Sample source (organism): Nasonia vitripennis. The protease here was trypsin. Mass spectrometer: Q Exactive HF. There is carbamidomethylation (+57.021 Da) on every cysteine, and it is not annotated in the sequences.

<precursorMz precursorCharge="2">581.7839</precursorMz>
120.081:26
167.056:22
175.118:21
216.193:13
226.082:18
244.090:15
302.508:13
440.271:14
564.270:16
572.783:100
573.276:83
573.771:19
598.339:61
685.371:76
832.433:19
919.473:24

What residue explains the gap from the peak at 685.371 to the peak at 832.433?
Spacing 147.062 -> phenylalanine (F), residue mass 147.068.

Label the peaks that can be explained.
120.081 -> Imm-F; 175.118 -> y1+; 226.082 -> b2-H2O+; 244.090 -> b2+; 440.271 -> y3+; 598.339 -> y5+; 685.371 -> y6+; 832.433 -> y7+; 919.473 -> y8+

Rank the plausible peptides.
ENSFSGTHKR (0.99)

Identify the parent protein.
RNA helicase (100119520, A0A7M7QJ42), residues 555 to 564.

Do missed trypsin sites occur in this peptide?
Yes, 1: after K9.

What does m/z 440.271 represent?
The peak at m/z 440.271 is assigned to y3+, which represents the last 3 residues (HKR), charge 1+.